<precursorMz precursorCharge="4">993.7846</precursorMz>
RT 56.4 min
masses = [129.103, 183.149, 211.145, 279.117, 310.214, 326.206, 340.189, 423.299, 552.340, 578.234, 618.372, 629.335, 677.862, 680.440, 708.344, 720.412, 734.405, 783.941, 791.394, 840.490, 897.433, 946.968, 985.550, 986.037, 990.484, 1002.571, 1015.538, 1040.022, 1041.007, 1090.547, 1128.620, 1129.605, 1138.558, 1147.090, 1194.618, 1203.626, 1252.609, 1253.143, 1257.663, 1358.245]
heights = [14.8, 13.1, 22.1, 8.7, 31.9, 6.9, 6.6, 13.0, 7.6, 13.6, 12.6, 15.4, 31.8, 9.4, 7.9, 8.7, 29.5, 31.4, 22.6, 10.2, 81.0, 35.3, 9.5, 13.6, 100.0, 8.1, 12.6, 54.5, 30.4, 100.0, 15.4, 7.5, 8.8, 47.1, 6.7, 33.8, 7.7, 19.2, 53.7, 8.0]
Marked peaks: 618.372 -> y5, 1002.571 -> y9, 791.394 -> y14++, 897.433 -> y16++, 946.968 -> y17++, 990.484 -> y18++, 1040.022 -> y19++, 1090.547 -> y20++, 1147.090 -> y21++, 1203.626 -> y22++, 1358.245 -> y25++, 578.234 -> b5, 1015.538 -> b9, 1128.620 -> b10, 1257.663 -> b11, 629.335 -> b11++, 677.862 -> b12++, 734.405 -> b13++, 783.941 -> b14++, 840.490 -> b15++, 985.550 -> y9-NH3, 1138.558 -> y21-NH3++, 1194.618 -> y22-H2O++, 183.149 -> int PL-CO, 211.145 -> int PL, 279.117 -> int FM, 310.214 -> int PVL, 340.189 -> int LEP, 423.299 -> int PVLL, 552.340 -> int PVLLE
Match: AMEM(+15.99)VKPVLLEPLVLLTVSVPDEFMGDVIGDLSSRR
Confidence: low
Not ruled out: AM(+15.99)EMVKPVLLEPLVLLTVSVPDEFMGDVIGDLSSRR, very low
From protein: Elongation factor G (DVU_0881, Q72DP8) | Protein positions: 583-618 | Species: Nitratidesulfovibrio vulgaris

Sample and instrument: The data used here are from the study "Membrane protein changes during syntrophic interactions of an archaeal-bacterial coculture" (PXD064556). Organisms in this study: Nitratidesulfovibrio vulgaris str. Hildenborough and Methanococcus maripaludis S2. enzyme=trypsin. How were the spectra acquired? On Orbitrap Exploris 480, using HCD.